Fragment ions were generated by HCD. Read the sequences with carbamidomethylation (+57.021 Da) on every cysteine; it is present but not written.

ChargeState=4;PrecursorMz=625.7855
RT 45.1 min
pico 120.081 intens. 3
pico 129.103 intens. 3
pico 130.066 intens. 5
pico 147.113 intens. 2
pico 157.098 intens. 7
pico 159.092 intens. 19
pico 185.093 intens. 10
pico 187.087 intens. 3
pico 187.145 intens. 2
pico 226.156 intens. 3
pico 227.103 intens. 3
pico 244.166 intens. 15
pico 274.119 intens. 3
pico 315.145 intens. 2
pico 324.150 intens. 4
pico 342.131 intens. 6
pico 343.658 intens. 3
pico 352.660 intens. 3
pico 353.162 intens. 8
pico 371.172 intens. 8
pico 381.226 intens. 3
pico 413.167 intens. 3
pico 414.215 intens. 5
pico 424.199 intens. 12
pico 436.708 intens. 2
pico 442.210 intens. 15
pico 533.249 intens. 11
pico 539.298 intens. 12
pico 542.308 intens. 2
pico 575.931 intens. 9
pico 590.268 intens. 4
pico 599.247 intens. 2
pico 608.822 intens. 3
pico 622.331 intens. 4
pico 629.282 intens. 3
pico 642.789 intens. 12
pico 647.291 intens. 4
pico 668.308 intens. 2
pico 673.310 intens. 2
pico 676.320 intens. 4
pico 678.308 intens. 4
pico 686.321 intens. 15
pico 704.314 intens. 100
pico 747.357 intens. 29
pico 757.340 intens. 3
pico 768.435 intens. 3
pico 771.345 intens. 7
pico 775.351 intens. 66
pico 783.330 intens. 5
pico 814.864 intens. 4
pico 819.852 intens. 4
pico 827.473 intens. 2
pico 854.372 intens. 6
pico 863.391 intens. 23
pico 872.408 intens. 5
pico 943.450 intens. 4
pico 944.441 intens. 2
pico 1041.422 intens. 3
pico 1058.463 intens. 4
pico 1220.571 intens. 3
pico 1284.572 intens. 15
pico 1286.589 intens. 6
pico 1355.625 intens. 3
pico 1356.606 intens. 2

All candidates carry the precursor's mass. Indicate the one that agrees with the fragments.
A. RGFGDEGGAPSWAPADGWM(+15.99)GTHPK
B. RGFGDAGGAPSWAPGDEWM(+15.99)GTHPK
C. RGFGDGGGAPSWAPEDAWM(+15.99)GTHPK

Answer: C
Ion types: b and y; matched: 9 for A, 9 for B and 21 for C.

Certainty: high
Fragment matches: imm. F (120.081), y1-H2O (129.103), y1 (147.113), int. PS-CO (157.098), imm. W (159.092), int. PS (185.093), y2-H2O (226.156), int. PE (227.103), y2 (244.166), int. SW (274.119), b7-H2O++ (315.145), b7++ (324.150), int. PED (342.131), b8-H2O++ (343.658), b8++ (352.660), int. PSW-H2O (353.162), int. PSW (371.172), y3 (381.226), int. APED (413.167), b10++ (436.708), int. APSW (442.210), b5 (533.249), y5 (539.298), y15+++ (575.931), b6 (590.268), int. PEDAW (599.247), y6-CH4SO (622.331), b7-H2O (629.282), y11++ (642.789), b7 (647.291), int. PSWAPE (668.308), a8 (676.320), y12++ (678.308), b8 (704.314), a9 (747.357), b9-H2O (757.340), y13++ (771.345), b9 (775.351), b17++ (814.864), y15++ (863.391), b10 (872.408), y8 (943.450), y11-CH4SO (1220.571), y11 (1284.572)